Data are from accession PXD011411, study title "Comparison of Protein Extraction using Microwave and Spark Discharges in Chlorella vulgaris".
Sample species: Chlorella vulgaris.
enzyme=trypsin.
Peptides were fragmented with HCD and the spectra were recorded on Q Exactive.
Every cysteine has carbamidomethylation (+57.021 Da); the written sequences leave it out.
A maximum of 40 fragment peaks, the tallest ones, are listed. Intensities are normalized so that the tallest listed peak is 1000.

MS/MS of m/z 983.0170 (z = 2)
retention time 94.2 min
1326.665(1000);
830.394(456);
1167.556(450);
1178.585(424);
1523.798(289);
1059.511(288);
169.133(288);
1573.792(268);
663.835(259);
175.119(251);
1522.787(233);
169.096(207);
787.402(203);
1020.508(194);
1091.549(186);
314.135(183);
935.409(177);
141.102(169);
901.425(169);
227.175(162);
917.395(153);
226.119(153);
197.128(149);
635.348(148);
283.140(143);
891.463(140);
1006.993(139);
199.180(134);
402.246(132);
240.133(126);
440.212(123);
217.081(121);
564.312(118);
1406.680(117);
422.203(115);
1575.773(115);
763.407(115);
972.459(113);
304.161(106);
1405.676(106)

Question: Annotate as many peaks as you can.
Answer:
1326.67  y13
830.39  y7
1523.80  y15 isotope
1059.51  y10
663.84  y13++
175.12  y1
1522.79  y15
314.14  internal-SEP
901.43  y8
227.18  b2
199.18  a2
402.25  y3
240.13  internal-AAP
972.46  y9

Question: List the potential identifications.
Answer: {"LLSEPVPGISAAPSEDNLR": "99%"}

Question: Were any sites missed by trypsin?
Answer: No missed sites.

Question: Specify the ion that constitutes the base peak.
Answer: The signal at m/z 1326.665 is annotated y13: the last 13 residues (PGISAAPSEDNLR), charge 1+.

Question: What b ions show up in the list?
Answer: b2.

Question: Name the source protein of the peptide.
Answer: UBC core domain-containing protein (D9Q98_001829, A0A9D4TVH9), residues 17 to 35.